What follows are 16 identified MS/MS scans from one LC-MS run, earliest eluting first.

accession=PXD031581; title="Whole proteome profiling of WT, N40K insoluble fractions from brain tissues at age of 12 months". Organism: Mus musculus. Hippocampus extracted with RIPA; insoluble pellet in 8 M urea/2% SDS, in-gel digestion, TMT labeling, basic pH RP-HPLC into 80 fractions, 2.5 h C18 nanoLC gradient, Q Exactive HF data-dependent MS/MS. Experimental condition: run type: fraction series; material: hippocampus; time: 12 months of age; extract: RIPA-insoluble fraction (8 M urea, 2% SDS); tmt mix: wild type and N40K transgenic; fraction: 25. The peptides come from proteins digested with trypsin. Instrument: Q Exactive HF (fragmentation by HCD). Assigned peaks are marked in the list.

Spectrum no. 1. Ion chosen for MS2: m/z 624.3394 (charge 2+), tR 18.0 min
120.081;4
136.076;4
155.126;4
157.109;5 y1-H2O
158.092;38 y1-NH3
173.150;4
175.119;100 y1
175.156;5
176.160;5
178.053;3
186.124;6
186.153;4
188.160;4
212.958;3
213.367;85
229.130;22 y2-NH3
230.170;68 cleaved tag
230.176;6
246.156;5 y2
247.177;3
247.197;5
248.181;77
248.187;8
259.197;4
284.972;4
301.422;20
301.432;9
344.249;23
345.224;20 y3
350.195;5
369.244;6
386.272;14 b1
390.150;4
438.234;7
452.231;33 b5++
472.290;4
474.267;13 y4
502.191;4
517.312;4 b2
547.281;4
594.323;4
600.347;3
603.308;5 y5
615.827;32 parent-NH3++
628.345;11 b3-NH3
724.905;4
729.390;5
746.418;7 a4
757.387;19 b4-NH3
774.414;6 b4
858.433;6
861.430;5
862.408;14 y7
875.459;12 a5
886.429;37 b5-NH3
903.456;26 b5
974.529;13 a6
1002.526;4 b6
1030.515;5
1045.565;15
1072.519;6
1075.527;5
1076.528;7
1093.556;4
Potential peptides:
#1 (+229.16)-RMQEEVAR, 0.99
Monoisotopic mass: 1246.6655 Da | Error: -1.0 ppm | Matched intensity: 56% | Backbone bonds with an ion: 7 of 7 | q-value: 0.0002 | Observed mass: 1246.664 Da

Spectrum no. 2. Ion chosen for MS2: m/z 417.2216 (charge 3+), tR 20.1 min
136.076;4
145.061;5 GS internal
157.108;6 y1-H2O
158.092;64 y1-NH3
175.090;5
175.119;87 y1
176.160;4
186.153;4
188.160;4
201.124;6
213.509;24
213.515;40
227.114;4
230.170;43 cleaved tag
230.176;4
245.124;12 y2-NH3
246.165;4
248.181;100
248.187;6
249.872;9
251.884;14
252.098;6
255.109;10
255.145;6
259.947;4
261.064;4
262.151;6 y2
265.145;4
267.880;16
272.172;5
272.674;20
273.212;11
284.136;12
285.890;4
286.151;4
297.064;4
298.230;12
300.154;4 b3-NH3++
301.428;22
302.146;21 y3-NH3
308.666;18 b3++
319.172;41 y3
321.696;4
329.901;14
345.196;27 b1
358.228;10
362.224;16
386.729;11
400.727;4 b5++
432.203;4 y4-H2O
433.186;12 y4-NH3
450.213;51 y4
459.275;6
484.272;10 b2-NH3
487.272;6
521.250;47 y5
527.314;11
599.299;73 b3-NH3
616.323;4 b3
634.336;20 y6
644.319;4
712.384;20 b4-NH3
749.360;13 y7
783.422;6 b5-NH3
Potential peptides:
#1 (+229.16)-DRDLAMGSR, 0.99
Monoisotopic mass: 1248.6448 Da | Error: -1.4 ppm | Matched intensity: 56% | Backbone bonds with an ion: 8 of 8 | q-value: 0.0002 | Observed mass: 1248.643 Da

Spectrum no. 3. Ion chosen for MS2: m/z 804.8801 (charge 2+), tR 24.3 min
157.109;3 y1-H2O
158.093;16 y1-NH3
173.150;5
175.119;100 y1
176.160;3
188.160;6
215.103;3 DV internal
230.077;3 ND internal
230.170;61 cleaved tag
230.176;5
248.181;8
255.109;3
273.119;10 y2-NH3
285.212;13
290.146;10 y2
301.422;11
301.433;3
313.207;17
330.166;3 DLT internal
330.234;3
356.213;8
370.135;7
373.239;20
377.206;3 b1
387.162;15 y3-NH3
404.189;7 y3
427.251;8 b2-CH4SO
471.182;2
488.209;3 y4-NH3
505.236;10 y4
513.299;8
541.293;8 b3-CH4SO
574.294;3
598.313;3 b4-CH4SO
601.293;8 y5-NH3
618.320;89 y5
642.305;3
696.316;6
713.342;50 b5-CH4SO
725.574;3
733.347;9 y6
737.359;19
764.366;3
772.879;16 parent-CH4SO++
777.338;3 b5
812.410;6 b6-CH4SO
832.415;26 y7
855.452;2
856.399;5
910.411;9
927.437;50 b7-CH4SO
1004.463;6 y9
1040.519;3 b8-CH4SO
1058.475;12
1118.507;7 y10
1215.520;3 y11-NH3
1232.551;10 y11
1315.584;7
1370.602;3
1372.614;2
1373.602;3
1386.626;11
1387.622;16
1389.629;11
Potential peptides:
#1 (+229.16)-M(+15.99)NNGDVDLTNDR, 0.99
Monoisotopic mass: 1607.7412 Da | Error: +2.7 ppm | Matched intensity: 70% | Backbone bonds with an ion: 10 of 11 | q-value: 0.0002 | Observed mass: 1607.746 Da

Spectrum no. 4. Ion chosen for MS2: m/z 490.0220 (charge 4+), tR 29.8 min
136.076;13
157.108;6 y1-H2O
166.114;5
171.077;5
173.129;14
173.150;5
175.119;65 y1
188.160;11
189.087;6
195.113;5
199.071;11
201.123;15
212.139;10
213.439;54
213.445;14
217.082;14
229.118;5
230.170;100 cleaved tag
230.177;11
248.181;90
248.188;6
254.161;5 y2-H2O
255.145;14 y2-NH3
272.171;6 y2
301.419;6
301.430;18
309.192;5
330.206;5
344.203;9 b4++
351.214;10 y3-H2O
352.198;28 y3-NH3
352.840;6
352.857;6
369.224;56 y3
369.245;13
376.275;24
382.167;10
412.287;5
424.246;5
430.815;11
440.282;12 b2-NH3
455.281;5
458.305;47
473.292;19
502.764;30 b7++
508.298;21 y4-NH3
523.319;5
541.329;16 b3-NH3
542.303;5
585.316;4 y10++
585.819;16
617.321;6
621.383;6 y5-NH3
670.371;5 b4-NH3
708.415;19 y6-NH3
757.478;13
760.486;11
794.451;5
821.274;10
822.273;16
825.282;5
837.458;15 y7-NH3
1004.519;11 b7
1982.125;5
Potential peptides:
#1 (+229.16)-RATETSEVESLRPPR, 0.90
Monoisotopic mass: 1956.0591 Da | Error: -0.1 ppm | Matched intensity: 43% | Backbone bonds with an ion: 6 of 14 | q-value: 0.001 | Observed mass: 1956.059 Da

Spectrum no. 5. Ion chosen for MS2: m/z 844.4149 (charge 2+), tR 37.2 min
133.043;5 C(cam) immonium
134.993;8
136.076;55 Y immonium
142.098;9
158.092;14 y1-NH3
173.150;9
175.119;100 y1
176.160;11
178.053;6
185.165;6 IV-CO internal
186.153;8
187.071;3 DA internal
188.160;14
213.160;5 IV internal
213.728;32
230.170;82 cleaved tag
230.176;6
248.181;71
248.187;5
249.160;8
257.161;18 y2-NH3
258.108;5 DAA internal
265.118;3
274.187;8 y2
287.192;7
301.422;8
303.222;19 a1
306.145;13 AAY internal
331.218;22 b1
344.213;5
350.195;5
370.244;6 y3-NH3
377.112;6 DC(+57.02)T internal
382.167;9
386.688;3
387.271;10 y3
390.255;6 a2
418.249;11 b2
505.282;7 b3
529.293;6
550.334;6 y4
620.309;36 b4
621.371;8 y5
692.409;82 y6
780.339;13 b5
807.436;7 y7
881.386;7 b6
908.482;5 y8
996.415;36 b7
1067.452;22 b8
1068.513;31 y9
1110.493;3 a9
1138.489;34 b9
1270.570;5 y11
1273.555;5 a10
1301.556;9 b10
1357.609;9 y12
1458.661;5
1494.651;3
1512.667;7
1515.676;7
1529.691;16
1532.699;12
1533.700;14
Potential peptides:
#1 (+229.16)-TSSDC(+57.02)TDAAYIVR, 0.99
Monoisotopic mass: 1686.8086 Da | Error: +3.9 ppm | Matched intensity: 71% | Backbone bonds with an ion: 12 of 12 | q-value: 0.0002 | Observed mass: 1686.815 Da

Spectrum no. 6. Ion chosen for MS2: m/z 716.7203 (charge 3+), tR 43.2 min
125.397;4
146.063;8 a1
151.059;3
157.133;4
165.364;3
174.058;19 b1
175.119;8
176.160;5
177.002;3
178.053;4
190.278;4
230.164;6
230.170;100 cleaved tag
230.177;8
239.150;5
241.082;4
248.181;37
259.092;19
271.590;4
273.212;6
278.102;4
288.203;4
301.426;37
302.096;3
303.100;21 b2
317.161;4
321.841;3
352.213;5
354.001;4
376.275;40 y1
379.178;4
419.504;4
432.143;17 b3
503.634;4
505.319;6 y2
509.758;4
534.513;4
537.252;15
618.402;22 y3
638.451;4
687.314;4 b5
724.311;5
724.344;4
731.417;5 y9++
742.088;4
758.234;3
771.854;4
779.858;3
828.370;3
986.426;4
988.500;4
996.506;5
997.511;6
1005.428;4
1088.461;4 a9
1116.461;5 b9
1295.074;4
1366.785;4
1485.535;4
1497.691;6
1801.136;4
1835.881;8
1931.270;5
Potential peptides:
#1 (+42.01)-MEEVRGENEGK(+229.16)LEK(+229.16), 0.99
Monoisotopic mass: 2147.1298 Da | Error: +4.3 ppm | Matched intensity: 44% | Backbone bonds with an ion: 8 of 13 | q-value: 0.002 | Observed mass: 2147.139 Da

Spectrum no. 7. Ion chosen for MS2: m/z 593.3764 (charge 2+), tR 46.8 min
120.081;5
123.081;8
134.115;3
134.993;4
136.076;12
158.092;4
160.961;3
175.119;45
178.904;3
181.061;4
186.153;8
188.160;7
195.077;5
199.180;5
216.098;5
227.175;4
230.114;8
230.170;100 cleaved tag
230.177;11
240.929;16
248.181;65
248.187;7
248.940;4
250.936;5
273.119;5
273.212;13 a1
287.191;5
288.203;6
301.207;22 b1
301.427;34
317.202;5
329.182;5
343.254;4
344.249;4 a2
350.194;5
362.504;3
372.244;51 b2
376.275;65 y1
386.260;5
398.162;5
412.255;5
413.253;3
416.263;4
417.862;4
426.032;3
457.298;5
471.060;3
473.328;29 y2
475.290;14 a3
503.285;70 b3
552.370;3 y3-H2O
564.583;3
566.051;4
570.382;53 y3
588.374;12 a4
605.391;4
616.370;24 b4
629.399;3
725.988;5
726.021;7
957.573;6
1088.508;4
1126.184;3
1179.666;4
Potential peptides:
#1 (+229.16)-AAMIPPK(+229.16), 0.95
Monoisotopic mass: 1184.7357 Da | Error: +2.1 ppm | Matched intensity: 54% | Backbone bonds with an ion: 6 of 6 | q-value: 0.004 | Observed mass: 1184.738 Da

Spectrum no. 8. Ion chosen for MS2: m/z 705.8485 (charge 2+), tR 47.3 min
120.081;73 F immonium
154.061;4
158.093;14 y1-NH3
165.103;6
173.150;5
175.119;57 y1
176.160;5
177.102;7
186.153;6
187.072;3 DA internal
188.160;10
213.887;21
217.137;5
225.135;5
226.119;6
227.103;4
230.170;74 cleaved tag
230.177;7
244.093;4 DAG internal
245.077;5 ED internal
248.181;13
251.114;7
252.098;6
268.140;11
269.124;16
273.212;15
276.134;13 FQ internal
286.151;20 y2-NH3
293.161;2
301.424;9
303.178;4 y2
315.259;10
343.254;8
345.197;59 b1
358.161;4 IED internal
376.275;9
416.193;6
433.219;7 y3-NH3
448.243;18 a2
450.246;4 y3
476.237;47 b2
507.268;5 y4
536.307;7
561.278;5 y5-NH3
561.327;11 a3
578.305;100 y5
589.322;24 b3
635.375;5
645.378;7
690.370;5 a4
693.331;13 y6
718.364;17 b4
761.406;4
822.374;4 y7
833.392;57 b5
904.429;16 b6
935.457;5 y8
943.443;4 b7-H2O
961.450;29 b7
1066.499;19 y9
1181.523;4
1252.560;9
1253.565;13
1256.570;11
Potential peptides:
#1 (+229.16)-DMIEDAGFQR, 0.99
Monoisotopic mass: 1409.6812 Da | Error: +0.9 ppm | Matched intensity: 73% | Backbone bonds with an ion: 9 of 9 | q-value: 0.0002 | Observed mass: 1409.682 Da

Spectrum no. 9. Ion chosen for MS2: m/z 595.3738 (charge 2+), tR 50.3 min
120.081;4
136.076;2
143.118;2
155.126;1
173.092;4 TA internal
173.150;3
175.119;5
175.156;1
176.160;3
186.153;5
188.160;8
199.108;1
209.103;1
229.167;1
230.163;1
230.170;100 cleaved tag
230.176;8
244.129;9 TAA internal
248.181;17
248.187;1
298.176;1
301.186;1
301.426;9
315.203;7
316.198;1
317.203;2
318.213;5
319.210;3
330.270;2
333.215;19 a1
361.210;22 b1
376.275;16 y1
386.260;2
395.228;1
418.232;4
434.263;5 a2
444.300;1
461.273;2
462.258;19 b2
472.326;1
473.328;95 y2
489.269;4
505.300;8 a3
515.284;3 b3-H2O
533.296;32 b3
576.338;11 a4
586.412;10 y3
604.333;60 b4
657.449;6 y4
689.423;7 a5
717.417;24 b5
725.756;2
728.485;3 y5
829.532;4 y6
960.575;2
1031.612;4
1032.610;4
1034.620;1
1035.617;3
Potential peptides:
#1 (+229.16)-MTAALPK(+229.16), 0.99
Monoisotopic mass: 1188.7306 Da | Error: +2.0 ppm | Matched intensity: 78% | Backbone bonds with an ion: 6 of 6 | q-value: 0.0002 | Observed mass: 1188.733 Da

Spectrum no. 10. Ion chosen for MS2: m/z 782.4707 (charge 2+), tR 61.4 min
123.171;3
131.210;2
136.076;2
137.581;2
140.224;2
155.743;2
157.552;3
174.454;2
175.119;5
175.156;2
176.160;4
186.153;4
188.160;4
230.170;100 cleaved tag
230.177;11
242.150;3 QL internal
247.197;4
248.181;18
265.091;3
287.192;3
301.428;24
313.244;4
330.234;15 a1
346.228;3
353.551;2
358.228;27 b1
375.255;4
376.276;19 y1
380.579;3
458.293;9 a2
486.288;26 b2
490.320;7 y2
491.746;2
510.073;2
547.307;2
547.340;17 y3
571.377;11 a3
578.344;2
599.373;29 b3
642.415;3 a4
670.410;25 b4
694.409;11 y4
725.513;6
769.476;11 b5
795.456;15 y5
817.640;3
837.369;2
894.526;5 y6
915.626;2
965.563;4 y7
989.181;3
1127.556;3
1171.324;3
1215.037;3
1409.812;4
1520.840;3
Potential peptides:
#1 (+229.16)-QQLAVTFGNK(+229.16), 0.99
Monoisotopic mass: 1562.9186 Da | Error: +5.3 ppm | Matched intensity: 68% | Backbone bonds with an ion: 9 of 9 | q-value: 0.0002 | Observed mass: 1562.927 Da

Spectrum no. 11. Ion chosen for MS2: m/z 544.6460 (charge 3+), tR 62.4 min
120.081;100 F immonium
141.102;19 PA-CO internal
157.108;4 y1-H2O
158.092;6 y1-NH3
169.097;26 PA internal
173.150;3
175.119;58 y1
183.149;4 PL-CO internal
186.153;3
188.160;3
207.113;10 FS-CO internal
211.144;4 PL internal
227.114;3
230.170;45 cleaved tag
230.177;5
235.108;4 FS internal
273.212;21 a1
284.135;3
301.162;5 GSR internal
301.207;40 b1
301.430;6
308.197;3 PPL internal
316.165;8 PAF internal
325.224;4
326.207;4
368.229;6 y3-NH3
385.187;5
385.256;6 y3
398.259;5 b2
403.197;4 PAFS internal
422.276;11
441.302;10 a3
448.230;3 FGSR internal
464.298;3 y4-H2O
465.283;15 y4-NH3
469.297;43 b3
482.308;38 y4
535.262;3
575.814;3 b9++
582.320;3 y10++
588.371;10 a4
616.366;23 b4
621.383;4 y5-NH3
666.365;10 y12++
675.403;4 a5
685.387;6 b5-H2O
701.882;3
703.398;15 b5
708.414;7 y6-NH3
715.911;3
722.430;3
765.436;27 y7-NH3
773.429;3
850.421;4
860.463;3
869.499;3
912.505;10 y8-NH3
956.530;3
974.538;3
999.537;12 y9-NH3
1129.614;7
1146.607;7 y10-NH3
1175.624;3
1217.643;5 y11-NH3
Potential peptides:
#1 (+229.16)-APAFSFGSRPPLR, 0.99
Monoisotopic mass: 1630.9147 Da | Error: +0.9 ppm | Matched intensity: 87% | Backbone bonds with an ion: 8 of 12 | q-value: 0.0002 | Observed mass: 1630.916 Da

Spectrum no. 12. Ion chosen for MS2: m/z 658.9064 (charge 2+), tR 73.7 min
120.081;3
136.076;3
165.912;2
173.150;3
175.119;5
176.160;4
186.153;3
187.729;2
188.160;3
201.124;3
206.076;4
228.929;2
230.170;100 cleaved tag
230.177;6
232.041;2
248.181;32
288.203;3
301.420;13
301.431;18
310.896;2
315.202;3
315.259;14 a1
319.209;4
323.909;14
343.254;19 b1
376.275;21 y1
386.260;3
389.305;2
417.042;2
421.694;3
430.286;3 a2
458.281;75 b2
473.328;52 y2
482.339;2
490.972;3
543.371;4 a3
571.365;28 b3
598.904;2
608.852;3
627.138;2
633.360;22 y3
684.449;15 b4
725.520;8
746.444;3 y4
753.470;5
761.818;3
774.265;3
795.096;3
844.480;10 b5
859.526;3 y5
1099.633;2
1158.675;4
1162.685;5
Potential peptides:
#1 (+229.16)-LDIIC(+57.02)PK(+229.16), 0.99
Monoisotopic mass: 1315.7939 Da | Error: +3.3 ppm | Matched intensity: 66% | Backbone bonds with an ion: 6 of 6 | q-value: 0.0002 | Observed mass: 1315.798 Da

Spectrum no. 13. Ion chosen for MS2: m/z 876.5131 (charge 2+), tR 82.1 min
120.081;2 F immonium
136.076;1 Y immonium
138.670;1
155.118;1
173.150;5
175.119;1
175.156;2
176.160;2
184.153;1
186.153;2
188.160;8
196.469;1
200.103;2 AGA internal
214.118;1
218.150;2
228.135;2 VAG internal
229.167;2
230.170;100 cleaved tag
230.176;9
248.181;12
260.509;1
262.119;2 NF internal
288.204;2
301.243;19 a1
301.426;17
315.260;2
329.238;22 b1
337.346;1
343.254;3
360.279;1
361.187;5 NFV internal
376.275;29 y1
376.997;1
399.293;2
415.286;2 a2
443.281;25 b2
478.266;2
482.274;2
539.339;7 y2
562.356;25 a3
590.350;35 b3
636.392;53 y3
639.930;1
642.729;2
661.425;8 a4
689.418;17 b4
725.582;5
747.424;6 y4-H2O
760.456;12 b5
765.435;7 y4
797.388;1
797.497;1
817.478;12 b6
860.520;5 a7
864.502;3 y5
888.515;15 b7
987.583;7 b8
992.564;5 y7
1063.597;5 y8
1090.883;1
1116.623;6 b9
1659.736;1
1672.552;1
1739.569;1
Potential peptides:
#1 (+229.16)-VNFVAGAVEPYK(+229.16), 0.99
Monoisotopic mass: 1751.0024 Da | Error: +5.3 ppm | Matched intensity: 81% | Backbone bonds with an ion: 11 of 11 | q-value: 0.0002 | Observed mass: 1751.012 Da

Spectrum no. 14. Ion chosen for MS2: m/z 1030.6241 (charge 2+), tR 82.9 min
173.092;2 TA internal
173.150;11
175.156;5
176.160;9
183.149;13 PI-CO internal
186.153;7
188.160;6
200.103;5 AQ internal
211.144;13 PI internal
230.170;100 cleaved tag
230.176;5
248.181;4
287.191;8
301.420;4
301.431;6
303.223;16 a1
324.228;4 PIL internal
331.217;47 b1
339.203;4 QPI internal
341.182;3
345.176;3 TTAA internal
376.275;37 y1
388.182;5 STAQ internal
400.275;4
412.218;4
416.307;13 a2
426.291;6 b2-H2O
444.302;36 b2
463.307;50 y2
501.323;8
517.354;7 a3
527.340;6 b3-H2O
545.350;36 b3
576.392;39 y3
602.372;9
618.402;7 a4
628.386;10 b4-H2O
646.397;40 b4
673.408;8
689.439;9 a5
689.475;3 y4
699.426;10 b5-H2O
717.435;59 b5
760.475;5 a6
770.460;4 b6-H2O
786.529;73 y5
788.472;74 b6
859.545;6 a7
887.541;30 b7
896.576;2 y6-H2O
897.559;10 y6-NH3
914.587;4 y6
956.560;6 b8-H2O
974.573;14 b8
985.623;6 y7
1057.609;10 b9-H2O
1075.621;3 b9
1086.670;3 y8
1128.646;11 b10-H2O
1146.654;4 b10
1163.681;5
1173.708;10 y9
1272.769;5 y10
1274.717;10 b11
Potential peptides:
#1 (+229.16)-TLTTAAVSTAQPILSK(+229.16), 0.99
Monoisotopic mass: 2059.2295 Da | Error: +2.0 ppm | Matched intensity: 89% | Backbone bonds with an ion: 15 of 15 | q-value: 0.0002 | Observed mass: 2059.234 Da

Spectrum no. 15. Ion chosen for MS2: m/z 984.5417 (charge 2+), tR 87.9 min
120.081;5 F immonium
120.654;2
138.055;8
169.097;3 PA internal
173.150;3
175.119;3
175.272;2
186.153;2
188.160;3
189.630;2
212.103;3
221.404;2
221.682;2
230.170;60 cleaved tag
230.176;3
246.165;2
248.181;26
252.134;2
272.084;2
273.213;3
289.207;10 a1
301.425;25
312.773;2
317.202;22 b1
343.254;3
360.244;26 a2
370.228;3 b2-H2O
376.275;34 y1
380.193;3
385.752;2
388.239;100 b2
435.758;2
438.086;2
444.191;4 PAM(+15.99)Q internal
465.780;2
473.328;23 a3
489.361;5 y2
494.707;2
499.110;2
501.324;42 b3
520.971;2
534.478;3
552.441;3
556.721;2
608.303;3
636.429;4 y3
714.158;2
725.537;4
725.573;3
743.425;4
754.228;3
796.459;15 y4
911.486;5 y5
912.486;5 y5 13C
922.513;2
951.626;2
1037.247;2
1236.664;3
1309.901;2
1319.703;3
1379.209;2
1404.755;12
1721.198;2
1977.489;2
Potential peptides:
#1 (+229.16)-SAIPAM(+15.99)QLDC(+57.02)FIK(+229.16), 0.99
Monoisotopic mass: 1967.0626 Da | Error: +3.2 ppm | Matched intensity: 67% | Backbone bonds with an ion: 8 of 12 | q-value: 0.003 | Observed mass: 1967.069 Da

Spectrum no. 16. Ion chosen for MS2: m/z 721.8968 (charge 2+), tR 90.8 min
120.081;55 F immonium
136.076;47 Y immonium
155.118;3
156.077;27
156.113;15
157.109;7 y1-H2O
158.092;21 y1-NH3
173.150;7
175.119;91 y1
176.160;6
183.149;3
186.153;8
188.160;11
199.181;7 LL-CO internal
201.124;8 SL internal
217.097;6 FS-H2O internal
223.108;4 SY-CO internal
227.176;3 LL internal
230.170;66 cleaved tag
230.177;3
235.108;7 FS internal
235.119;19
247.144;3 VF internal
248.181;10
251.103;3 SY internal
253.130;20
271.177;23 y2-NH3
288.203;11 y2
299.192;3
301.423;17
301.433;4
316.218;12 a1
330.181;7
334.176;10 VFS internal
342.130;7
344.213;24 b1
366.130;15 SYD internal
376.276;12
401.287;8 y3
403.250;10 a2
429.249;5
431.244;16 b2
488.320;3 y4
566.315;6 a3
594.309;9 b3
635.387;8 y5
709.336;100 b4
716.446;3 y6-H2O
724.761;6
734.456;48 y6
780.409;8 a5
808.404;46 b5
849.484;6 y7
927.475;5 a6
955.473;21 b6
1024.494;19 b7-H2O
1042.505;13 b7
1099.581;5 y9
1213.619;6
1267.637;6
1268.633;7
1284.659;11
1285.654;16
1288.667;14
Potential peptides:
#1 (+229.16)-NSYDVFSLLR, 0.99
Monoisotopic mass: 1441.7768 Da | Error: +1.5 ppm | Matched intensity: 75% | Backbone bonds with an ion: 9 of 9 | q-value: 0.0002 | Observed mass: 1441.779 Da